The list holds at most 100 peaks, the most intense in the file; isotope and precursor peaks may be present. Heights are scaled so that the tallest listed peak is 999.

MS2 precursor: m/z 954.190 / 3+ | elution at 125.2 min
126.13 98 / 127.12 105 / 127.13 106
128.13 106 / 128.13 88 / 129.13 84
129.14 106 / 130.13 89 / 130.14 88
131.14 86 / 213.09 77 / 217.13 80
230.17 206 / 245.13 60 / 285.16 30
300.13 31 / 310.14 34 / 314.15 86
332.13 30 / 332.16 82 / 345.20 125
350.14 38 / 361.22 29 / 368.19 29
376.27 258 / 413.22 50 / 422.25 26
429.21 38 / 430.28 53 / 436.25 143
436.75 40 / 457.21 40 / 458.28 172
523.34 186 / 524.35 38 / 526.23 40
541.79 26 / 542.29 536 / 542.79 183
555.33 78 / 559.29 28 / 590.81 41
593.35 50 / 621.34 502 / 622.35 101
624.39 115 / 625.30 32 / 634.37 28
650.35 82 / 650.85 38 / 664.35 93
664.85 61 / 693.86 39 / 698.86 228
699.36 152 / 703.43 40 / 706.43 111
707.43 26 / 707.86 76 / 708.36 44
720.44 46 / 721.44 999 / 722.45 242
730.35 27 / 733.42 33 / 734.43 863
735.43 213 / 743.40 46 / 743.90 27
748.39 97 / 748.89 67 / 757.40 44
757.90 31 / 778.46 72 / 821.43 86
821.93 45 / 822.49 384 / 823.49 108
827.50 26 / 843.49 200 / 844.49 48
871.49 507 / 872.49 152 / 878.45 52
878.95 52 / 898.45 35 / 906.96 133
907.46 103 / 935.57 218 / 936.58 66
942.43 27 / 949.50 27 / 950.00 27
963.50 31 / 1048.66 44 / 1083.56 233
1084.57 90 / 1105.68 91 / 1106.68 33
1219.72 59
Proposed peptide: [TMT6plex]-DIYLHPDPFSVQNGLLTPTFK[TMT6plex]
Estimated confidence: 0.99
Formula: C129[13C]8H208N28[15N]2O36; Share of listed intensity explained: 93%; Bonds covered: 19 of 20; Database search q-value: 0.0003
Fragment assignments: 126.13 (reporter ion); 127.12 (reporter ion); 127.13 (reporter ion); 128.13 (reporter ion); 128.13 (reporter ion); 129.13 (reporter ion); 129.14 (reporter ion); 130.13 (reporter ion); 130.14 (reporter ion); 131.14 (reporter ion); 213.09 (internal PD); 217.13 (internal PF-CO); 230.17 (whole tag); 245.13 (internal PF); 285.16 (internal NGL); 300.13 (internal QNG); 310.14 (internal PDP); 314.15 (internal PFS-H2O); 332.16 (internal PFS); 345.20 (b1); 350.14 (internal HPD); 361.22 (y4 2+); 376.27 (y1); 413.22 (internal QNGL); 430.28 (a2); 436.25 (b5 2+); 436.75 (b5 2+ isotope); 457.21 (internal PDPF); 458.28 (b2); 523.34 (y2); 524.35 (y2 isotope); 542.29 (b7 2+); 542.79 (b7 2+ isotope); 559.29 (internal PFSVQ); 590.81 (b8 2+); 593.35 (a3); 621.34 (b3); 622.35 (b3 isotope); 624.39 (y3); 664.35 (b9 2+); 664.85 (b9 2+ isotope); 698.86 (b10-H2O 2+); 699.36 (b10-H2O 2+ isotope); 703.43 (y4-H2O); 706.43 (a4); 707.43 (a4 isotope); 707.86 (b10 2+); 708.36 (b10 2+ isotope); 721.44 (y4); 722.45 (y4 isotope); 734.43 (b4); 735.43 (b4 isotope); 748.39 (b11-H2O 2+); 748.89 (b11-H2O 2+ isotope); 757.40 (b11 2+); 757.90 (b11 2+ isotope); 821.43 (b12 2+); 821.93 (b12 2+ isotope); 822.49 (y5); 823.49 (y5 isotope); 843.49 (a5); 844.49 (a5 isotope); 871.49 (b5); 872.49 (b5 isotope); 878.45 (b13 2+); 878.95 (b13 2+ isotope); 898.45 (b14-NH3 2+); 906.96 (b14 2+); 907.46 (b14 2+ isotope); 935.57 (y6); 936.58 (y6 isotope); 963.50 (b15 2+); 1048.66 (y7); 1083.56 (b7); 1084.57 (b7 isotope); 1105.68 (y8); 1106.68 (y8 isotope); 1219.72 (y9)

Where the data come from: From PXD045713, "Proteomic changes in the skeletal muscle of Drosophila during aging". Species of origin: Drosophila melanogaster. The protease used was trypsin. Spectra were recorded on Orbitrap Fusion using HCD fragmentation.